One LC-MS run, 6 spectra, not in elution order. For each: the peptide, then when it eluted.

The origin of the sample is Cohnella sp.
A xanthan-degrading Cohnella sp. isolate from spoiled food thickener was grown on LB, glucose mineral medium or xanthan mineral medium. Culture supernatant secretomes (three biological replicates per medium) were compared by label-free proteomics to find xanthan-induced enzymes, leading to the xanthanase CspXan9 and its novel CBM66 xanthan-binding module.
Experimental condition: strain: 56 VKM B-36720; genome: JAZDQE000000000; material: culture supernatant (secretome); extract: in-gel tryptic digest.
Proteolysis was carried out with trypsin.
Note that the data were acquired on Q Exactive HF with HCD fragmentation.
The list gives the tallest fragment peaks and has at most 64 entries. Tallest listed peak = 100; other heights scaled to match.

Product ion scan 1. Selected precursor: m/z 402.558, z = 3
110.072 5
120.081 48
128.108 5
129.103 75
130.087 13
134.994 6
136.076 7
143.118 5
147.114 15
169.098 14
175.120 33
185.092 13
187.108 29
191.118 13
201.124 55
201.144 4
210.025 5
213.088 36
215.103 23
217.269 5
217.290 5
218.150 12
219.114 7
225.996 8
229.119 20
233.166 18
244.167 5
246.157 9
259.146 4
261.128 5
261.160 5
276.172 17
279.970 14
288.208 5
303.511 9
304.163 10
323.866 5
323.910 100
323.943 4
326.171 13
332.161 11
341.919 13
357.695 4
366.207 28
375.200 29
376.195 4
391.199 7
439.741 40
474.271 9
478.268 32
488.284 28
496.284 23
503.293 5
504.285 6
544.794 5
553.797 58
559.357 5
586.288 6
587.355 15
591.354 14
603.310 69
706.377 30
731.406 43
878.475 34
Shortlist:
- VDIFKDIAER [firm]
Fragment matches:
y1: 175.12
y2: 304.16
y3: 375.20
y4: 488.28
y5: 603.31
y6: 731.41
y6²⁺: 366.21
y7: 878.48
y7²⁺: 439.74
y8²⁺: 496.28
y9²⁺: 553.80
b2: 215.10
y5-NH3: 586.29
y6-NH3²⁺: 357.70
y9-H2O²⁺: 544.79
a2: 187.11
internal DI-CO: 201.12
internal DI: 229.12
internal IF-CO: 233.17
internal IF: 261.16
internal FK: 276.17
internal FKD: 391.20
internal DIFK: 504.29
imm F: 120.08
RT: 49.3 min

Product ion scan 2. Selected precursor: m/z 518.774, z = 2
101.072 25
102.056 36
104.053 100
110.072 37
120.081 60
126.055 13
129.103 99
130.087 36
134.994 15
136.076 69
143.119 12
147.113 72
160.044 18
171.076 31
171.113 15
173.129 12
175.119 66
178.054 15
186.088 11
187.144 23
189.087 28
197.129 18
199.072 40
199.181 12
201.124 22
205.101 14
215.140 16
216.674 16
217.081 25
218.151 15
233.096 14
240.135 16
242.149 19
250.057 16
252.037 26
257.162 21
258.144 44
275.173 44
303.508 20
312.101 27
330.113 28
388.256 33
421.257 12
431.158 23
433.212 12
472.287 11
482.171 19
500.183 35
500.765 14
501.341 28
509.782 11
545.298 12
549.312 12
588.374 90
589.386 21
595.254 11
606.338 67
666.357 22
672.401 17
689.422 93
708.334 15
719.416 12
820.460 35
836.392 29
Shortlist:
- ESMTSLIQK [firm]
Fragment matches:
y1: 147.11
y2: 275.17
y3: 388.26
y4: 501.34
y5: 588.37
y6: 689.42
y7: 820.46
b2: 217.08
y1-H2O: 129.10
y1-NH3: 130.09
y2-H2O: 257.16
y2-NH3: 258.14
y6-NH3: 672.40
b2-H2O: 199.07
b3-H2O: 330.11
b4-H2O: 431.16
a1: 102.06
a2: 189.09
internal SL-CO: 173.13
internal SL: 201.12
internal MT-CO: 205.10
internal MT: 233.10
internal IQ: 242.15
internal MTSL: 433.21
imm Q: 101.07
imm M: 104.05
RT: 42.9 min

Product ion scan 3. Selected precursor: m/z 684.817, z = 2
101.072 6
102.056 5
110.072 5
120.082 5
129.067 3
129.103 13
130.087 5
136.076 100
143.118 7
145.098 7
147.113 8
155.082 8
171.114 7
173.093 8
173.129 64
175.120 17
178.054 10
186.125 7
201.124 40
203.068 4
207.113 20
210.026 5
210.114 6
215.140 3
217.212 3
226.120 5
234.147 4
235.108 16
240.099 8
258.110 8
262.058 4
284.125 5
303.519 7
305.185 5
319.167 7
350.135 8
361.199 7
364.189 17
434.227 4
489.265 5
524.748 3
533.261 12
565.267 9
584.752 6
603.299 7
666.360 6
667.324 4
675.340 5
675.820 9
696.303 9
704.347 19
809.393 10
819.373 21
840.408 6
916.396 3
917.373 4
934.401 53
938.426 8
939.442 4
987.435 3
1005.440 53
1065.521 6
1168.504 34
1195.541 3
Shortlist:
- SLYADDTNQWR [firm]
Fragment matches:
y1: 175.12
y2: 361.20
y3: 489.27
y4: 603.30
y5: 704.35
y6: 819.37
y7: 934.40
y8: 1005.44
y9: 1168.50
y9²⁺: 584.75
b2: 201.12
b3: 364.19
y7-H2O: 916.40
y7-NH3: 917.37
y8-H2O: 987.44
a2: 173.13
internal YA-CO: 207.11
internal YA: 235.11
internal YAD: 350.14
imm Q: 101.07
imm Y: 136.08
RT: 41.6 min

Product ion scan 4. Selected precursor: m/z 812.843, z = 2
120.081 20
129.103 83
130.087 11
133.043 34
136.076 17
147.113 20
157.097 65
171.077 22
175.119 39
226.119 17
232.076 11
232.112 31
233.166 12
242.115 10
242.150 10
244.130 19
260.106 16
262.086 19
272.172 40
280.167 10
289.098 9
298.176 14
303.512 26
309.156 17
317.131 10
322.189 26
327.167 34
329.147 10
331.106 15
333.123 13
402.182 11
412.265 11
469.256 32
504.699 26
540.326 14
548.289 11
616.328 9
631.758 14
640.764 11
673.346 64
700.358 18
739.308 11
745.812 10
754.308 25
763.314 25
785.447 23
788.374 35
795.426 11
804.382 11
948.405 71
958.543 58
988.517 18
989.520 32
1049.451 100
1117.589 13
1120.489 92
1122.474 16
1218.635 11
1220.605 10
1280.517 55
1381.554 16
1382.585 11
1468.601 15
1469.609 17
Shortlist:
- GVSTC(cam)ATC(cam)DGFFFR [good]
Fragment matches:
y1: 175.12
y2: 322.19
y3: 469.26
y4: 616.33
y5: 673.35
y6: 788.37
y7: 948.41
y8: 1049.45
y9: 1120.49
y10: 1280.52
y10²⁺: 640.76
y12: 1468.60
b2: 157.10
b3: 244.13
y10-H2O²⁺: 631.76
b3-H2O: 226.12
b4-H2O: 327.17
a2: 129.10
internal C(cam)A: 232.08
internal TC(cam): 262.09
internal TC(cam)A: 333.12
imm F: 120.08
imm C(cam): 133.04
y12 isotope: 1469.61
RT: 52.7 min

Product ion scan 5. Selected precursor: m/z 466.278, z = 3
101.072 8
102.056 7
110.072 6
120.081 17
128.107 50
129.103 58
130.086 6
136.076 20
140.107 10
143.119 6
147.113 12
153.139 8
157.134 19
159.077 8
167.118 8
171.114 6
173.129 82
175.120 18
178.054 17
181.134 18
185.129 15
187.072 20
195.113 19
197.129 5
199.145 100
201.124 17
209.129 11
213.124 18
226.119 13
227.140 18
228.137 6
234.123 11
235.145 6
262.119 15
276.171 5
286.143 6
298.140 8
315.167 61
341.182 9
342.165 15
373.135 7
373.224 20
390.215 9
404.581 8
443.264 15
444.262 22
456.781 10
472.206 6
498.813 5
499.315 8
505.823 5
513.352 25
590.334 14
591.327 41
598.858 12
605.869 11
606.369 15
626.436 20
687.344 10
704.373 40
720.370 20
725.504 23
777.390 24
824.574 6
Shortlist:
- TVGEADVVLPLKR [firm]
Fragment matches:
y1: 175.12
y4: 513.35
y5: 626.44
y6: 725.50
y7: 824.57
y9²⁺: 505.82
y11²⁺: 598.86
b2: 201.12
a2: 173.13
imm E: 102.06
RT: 45.7 min

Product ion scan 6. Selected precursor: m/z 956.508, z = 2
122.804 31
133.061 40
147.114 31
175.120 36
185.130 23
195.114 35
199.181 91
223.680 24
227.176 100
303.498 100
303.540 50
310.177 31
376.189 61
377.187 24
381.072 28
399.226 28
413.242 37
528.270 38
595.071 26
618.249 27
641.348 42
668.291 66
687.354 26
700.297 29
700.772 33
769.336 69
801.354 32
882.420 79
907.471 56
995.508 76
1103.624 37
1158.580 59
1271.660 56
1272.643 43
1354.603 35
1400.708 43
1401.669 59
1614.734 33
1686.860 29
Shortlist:
- LLADVELYLLTGDADYK [firm]
Fragment matches:
y1: 147.11
y2: 310.18
y6: 668.29
y7: 769.34
y8: 882.42
y9: 995.51
y10: 1158.58
y11: 1271.66
y12: 1400.71
b2: 227.18
b4: 413.24
b6: 641.35
a2: 199.18
internal LA: 185.13
internal LADV: 399.23
RT: 64.3 min